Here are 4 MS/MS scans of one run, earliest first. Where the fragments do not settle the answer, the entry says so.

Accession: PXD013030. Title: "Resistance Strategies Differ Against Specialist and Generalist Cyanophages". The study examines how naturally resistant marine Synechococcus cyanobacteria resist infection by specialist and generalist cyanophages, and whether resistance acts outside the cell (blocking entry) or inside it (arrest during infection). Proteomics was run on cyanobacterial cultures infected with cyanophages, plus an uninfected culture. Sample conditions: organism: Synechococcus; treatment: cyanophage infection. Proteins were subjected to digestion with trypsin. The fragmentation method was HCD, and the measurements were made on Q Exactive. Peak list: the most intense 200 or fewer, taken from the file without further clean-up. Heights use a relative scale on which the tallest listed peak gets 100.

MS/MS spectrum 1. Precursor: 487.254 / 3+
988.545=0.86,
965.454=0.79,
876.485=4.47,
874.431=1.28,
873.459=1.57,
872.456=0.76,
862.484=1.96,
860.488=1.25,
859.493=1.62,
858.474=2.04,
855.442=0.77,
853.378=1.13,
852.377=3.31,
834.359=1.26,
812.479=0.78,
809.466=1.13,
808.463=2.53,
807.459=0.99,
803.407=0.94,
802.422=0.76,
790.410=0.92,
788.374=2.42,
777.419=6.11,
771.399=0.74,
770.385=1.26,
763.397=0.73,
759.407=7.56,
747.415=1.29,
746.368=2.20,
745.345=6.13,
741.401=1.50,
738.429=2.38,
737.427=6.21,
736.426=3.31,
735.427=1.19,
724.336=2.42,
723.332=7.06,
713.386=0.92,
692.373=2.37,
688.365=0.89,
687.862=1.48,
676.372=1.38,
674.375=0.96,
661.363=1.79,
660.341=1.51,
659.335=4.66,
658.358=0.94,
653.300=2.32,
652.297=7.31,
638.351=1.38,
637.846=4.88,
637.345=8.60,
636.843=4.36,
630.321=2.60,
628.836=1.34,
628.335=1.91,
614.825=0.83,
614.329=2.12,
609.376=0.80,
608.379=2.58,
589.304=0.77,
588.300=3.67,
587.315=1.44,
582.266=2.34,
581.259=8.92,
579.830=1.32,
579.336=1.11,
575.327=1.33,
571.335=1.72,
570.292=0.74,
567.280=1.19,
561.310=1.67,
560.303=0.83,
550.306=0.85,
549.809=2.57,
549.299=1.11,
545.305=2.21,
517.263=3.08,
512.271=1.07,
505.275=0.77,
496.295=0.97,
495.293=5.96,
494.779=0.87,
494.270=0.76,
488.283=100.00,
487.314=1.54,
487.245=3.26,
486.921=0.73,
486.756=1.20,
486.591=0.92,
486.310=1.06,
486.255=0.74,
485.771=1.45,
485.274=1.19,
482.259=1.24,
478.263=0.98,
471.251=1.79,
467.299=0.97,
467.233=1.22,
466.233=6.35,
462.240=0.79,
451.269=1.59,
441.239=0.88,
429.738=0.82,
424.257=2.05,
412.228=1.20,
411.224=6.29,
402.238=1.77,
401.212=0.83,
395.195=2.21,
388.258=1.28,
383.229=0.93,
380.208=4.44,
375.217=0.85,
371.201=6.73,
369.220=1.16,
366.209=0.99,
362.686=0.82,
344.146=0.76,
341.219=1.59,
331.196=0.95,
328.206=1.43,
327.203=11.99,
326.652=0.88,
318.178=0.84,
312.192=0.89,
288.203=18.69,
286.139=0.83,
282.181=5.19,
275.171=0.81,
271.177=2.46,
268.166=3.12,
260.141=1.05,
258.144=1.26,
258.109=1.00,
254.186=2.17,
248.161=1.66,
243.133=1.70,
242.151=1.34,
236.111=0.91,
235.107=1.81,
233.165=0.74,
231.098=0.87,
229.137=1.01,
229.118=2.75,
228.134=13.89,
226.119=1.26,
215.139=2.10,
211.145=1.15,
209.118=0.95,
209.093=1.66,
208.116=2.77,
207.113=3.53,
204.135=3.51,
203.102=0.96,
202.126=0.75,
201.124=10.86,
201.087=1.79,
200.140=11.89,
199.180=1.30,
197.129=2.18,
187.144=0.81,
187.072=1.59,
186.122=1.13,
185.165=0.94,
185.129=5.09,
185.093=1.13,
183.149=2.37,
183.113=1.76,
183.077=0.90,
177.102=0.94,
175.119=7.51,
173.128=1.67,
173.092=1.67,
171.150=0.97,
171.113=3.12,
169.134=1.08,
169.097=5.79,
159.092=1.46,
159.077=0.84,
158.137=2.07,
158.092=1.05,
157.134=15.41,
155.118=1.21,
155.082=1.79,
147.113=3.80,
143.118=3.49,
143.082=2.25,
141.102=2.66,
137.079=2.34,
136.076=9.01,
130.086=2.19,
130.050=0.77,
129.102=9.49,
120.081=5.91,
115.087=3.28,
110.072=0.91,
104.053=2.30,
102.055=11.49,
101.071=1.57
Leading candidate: (+57.02)-GLVPAIEAADAM(+15.99)TK, 0.70
Observed mass: 1458.740 Da
Peak labels:
  102.055 Imm-E
  104.053 Imm-M
  129.102 y(1)-18
  130.086 y(1)-17
  147.113 y(1)
  200.140 a(2)
  228.134 b(2)
  229.137 b(2) isotope
  248.161 y(2)
  258.109 int(AAD)
  268.166 int(VPA)
  282.181 int(PAI)
  326.652 y(6)^2
  327.203 b(3)
  328.206 b(3) isotope
  331.196 y(3)-64
  395.195 y(3)
  402.238 y(4)-64
  411.224 int(PAIE)
  412.228 int(PAIE) isotope
  424.257 b(4)
  466.233 y(4)
  467.233 y(4) isotope
  467.299 a(5)
  482.259 int(PAIEA)
  495.293 b(5)
  496.295 b(5) isotope
  517.263 y(5)-64
  567.280 y(11)^2
  581.259 y(5)
  582.266 y(5) isotope
  588.300 y(6)-64
  589.304 y(6)-64 isotope
  608.379 b(6)
  652.297 y(6)
  653.300 y(6) isotope
  659.335 y(7)-64
  660.341 y(7)-64 isotope
  723.332 y(7)
  724.336 y(7) isotope
  788.374 y(8)-64
  808.463 b(8)
  809.466 b(8) isotope
  834.359 y(8)-18
  852.377 y(8)
  853.378 y(8) isotope
  965.454 y(9)

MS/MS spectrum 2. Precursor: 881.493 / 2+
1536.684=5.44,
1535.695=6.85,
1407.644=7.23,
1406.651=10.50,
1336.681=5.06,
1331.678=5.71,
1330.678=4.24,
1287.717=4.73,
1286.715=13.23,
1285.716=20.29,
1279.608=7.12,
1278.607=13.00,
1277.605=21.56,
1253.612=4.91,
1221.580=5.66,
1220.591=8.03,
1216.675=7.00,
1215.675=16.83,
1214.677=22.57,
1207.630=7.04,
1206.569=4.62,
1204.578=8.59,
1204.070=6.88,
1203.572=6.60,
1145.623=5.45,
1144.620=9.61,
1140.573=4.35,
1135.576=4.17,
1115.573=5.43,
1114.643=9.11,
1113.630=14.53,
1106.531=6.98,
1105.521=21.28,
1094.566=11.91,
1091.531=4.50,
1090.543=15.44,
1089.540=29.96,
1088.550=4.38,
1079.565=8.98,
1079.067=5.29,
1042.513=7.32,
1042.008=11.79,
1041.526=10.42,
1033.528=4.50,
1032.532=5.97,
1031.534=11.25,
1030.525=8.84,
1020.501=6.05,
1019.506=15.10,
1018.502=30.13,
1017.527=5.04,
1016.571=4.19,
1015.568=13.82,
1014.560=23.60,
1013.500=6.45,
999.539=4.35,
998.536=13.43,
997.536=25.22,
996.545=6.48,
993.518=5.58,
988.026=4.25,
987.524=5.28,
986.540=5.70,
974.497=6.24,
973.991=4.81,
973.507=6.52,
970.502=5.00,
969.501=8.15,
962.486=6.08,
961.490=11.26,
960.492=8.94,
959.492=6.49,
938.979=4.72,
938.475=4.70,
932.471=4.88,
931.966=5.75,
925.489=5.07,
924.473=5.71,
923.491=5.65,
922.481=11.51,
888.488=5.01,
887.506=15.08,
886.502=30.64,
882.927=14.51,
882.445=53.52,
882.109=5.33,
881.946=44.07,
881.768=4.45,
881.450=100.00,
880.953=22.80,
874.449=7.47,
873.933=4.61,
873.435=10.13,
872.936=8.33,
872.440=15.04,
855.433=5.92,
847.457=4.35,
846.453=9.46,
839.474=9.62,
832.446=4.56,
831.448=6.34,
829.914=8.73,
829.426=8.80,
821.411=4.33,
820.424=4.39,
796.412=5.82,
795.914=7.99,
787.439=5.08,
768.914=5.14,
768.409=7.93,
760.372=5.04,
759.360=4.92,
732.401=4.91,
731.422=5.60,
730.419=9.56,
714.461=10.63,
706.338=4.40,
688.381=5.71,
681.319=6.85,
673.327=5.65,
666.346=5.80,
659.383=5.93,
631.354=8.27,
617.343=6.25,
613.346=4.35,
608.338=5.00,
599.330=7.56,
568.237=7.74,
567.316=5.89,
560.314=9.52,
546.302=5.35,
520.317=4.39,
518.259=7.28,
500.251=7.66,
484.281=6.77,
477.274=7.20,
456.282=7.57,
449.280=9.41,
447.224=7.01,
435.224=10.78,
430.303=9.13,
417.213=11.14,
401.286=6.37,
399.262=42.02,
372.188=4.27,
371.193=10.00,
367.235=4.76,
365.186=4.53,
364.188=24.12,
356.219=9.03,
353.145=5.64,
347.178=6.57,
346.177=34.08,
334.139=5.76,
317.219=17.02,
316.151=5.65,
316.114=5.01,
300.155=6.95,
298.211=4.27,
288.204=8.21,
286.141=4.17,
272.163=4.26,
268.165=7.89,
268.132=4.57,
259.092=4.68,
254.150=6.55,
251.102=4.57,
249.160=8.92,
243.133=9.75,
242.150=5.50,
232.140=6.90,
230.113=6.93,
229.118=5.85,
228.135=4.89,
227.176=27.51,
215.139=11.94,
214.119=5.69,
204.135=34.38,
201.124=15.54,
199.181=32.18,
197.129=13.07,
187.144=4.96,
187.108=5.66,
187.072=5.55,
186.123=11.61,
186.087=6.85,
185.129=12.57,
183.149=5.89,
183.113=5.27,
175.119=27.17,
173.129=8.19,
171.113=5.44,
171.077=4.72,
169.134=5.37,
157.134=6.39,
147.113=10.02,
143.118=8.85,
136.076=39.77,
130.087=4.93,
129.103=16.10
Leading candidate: LSYIATVQGN(+0.98)GNLLIGK, 0.95
Backbone bonds with an ion: 11 of 16 | Observed mass: 1760.971 Da
Peak labels:
  129.103 y(1)-18
  130.087 y(1)-17
  136.076 Imm-Y
  147.113 y(1)
  173.129 a(2)
  183.113 b(2)-18
  186.123 y(2)-18
  187.108 y(2)-17
  201.124 b(2)
  204.135 y(2)
  254.150 int(ATV-18)
  272.163 int(ATV)
  317.219 y(3)
  346.177 b(3)-18
  347.178 b(3)-18 isotope
  364.188 b(3)
  430.303 y(4)
  435.224 int(SYIA)
  449.280 a(4)
  477.274 b(4)
  599.330 y(12)-17^2
  730.419 b(7)-18
  731.422 b(7)-18 isotope
  886.502 y(9)
  887.506 y(9) isotope
  997.536 y(10)-17
  998.536 y(10)-17 isotope
  999.539 y(10)-17 2nd isotope
  1014.560 y(10)
  1015.568 y(10) isotope
  1016.571 y(10) 2nd isotope
  1030.525 b(10)-18
  1031.534 b(10)-18 isotope
  1032.532 b(10)-18 2nd isotope
  1033.528 b(10)-18 3rd isotope
  1113.630 y(11)
  1114.643 y(11) isotope
  1214.677 y(12)
  1215.675 y(12) isotope
  1216.675 y(12) 2nd isotope
  1285.716 y(13)
  1286.715 y(13) isotope
  1287.717 y(13) 2nd isotope

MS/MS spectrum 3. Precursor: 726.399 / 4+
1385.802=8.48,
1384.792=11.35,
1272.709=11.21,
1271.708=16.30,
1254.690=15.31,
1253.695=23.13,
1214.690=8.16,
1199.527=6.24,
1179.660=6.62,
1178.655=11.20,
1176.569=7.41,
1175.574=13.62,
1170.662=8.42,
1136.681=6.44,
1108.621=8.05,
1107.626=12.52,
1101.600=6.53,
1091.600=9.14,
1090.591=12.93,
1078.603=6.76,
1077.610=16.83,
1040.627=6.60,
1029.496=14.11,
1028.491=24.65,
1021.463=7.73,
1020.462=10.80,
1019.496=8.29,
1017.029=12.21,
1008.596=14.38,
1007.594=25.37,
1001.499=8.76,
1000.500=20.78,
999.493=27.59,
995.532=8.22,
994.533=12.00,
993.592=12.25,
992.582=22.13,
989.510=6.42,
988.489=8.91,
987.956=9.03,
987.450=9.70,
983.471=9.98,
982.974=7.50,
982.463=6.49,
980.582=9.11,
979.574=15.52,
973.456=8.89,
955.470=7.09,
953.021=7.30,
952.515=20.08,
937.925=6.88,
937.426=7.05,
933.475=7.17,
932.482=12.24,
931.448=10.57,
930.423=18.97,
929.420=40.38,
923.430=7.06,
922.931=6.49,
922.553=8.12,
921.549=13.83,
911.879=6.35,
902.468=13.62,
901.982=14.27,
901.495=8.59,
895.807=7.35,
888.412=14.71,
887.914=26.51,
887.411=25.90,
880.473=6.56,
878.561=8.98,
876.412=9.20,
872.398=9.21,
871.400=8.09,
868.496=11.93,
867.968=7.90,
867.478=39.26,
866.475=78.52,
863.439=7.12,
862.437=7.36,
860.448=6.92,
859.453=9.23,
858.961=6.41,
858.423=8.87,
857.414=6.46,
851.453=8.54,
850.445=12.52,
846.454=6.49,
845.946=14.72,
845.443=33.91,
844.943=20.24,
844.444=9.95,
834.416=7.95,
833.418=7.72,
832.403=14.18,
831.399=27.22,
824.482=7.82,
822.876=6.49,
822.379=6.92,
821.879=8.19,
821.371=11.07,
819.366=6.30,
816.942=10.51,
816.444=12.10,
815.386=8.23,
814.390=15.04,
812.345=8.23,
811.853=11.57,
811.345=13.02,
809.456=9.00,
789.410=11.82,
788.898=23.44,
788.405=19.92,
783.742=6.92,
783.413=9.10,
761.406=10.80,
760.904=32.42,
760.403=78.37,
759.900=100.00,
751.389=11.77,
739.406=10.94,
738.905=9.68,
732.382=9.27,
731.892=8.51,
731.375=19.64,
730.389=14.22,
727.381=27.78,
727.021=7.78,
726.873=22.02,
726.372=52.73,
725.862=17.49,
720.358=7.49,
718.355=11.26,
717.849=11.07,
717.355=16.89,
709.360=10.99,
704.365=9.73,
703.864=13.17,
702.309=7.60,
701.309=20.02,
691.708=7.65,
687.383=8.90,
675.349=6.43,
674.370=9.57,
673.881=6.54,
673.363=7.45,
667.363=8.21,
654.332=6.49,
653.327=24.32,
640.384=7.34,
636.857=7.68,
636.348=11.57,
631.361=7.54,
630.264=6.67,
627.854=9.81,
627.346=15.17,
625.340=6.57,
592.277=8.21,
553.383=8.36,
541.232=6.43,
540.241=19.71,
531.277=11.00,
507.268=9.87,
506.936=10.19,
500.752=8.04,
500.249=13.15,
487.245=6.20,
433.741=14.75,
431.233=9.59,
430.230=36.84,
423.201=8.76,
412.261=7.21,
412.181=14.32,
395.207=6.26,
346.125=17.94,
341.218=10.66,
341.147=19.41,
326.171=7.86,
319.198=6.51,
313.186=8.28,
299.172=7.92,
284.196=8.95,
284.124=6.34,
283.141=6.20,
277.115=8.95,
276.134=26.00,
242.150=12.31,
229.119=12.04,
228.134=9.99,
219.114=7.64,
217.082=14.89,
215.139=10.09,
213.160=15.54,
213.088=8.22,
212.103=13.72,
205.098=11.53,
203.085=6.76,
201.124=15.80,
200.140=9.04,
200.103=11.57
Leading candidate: GLLLRPVEEYTIPNEAQLPELSH(+57.02)VK, 0.30; GLLLRPVEEYTIPNEAQLPE(+57.02)LSHVK, 0.05
The fragments leave the site open.
Observed mass: 2901.567 Da
Peak labels, assuming the first:
  284.196 b(3)
  313.186 int(AQL)
  326.171 int(PVE)
  341.147 int(PNE)
  395.207 int(LSH(+57.02))
  412.181 int(PNEA)
  433.741 y(7)^2
  506.936 y(13)^3
  507.268 y(13)^3 isotope
  540.241 int(PNEAQ)
  553.383 b(5)
  627.346 b(11)-18^2
  627.854 b(11)-18^2 isotope
  636.348 b(11)^2
  640.384 y(5)
  653.327 int(PNEAQL)
  654.332 int(PNEAQL) isotope
  751.389 y(13)-17^2
  759.900 y(13)^2
  760.403 y(13)^2 isotope
  760.904 y(13)^2 2nd isotope
  761.406 y(13)^2 3rd isotope
  816.444 y(14)^2
  816.942 y(14)^2 isotope
  866.475 y(7)
  867.478 y(7) isotope
  878.561 b(8)
  979.574 y(8)
  980.582 y(8) isotope
  1007.594 b(9)
  1008.596 b(9) isotope
  1090.591 y(9)-17
  1091.600 y(9)-17 isotope
  1107.626 y(9)
  1108.621 y(9) isotope
  1170.662 b(10)
  1178.655 y(10)
  1179.660 y(10) isotope
  1253.695 b(11)-18
  1254.690 b(11)-18 isotope
  1271.708 b(11)
  1272.709 b(11) isotope
  1384.792 b(12)
  1385.802 b(12) isotope

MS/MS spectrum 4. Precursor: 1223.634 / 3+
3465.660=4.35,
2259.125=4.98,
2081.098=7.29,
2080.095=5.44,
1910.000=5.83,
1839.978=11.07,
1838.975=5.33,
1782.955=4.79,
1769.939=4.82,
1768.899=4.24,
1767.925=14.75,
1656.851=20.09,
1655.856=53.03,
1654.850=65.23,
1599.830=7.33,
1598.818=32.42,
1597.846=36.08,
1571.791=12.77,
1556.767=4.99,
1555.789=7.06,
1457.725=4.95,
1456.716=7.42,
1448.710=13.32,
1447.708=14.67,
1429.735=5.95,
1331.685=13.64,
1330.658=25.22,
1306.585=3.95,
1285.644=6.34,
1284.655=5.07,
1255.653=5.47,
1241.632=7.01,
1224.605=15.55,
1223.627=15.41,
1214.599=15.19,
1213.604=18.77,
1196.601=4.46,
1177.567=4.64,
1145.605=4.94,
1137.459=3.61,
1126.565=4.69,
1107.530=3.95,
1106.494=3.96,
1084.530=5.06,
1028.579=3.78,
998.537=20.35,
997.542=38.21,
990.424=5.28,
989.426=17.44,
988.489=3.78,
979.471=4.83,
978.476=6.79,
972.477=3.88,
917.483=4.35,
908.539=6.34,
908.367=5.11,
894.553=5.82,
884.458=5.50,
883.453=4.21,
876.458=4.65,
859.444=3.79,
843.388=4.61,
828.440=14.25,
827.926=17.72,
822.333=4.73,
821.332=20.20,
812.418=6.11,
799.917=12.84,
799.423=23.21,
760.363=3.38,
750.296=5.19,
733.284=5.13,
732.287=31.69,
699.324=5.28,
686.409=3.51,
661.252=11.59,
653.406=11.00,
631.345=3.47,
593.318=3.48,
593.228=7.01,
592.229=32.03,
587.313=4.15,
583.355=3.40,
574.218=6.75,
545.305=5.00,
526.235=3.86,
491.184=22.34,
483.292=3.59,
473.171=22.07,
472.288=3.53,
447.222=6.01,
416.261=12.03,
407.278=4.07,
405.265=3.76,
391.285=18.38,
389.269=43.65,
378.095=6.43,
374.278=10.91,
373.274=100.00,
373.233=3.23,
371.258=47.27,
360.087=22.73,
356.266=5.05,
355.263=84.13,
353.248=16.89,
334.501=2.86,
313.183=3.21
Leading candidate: GGVVDEAAIAEAINGGVIAGAGLDVYASEPLAEDSPLR picked at isotope +2, 0.70; GGVVDEAAIAEAIN(+0.98)GGVIAGAGLDVYASEPLAEDSPLR picked at isotope +1, 0.15
The 1 Da shift has two readings: isotope or deamidation.
Observed mass: 3667.880 Da (M+2 peak)
Peak labels, assuming the first:
  313.183 b(4)
  472.288 y(4)
  587.313 y(5)
  699.324 b(8)
  812.418 b(9)
  883.453 b(10)
  884.458 b(10) isotope
  997.542 y(9)
  1126.565 y(10)
  1196.601 b(13)
  1213.604 y(11)
  1214.599 y(11) isotope
  1284.655 y(12)
  1447.708 y(13)
  1448.710 y(13) isotope
  1555.789 y(32)^2
  1767.925 y(36)-18^2